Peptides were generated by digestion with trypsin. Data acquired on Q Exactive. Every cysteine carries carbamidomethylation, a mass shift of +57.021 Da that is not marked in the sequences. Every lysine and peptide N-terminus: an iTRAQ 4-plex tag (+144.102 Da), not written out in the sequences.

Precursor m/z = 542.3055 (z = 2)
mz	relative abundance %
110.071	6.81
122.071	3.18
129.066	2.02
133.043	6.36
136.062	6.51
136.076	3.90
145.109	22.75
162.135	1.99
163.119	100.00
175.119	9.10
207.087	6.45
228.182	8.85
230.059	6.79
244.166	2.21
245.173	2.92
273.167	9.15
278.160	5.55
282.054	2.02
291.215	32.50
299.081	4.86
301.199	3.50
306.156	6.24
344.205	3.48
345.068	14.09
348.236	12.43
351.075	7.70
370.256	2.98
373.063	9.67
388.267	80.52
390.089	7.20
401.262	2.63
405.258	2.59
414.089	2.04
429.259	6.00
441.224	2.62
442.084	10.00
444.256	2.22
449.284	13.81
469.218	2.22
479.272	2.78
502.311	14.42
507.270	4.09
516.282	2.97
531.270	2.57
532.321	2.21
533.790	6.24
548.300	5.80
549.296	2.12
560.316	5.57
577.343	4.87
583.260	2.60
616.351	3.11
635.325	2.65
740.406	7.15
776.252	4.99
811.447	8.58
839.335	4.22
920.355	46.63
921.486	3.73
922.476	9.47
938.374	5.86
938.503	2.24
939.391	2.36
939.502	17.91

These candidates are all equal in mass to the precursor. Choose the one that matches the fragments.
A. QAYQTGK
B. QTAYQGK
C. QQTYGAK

QAYQTGK, option A. The number of matched b and y ions is 10 for A, 4 for B and 3 for C.

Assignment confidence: very strong
Fragment matches:
m/z 291.215: y1
m/z 348.236: y2
m/z 449.284: y3
m/z 577.343: y4
m/z 740.406: y5
m/z 811.447: y6
m/z 273.167: b1
m/z 344.205: b2
m/z 507.270: b3
m/z 635.325: b4
m/z 560.316: y4-NH3
m/z 245.173: a1
m/z 479.272: a3
m/z 533.790: precursor-NH3^2+
m/z 136.076: Y immonium
m/z 145.109: whole tag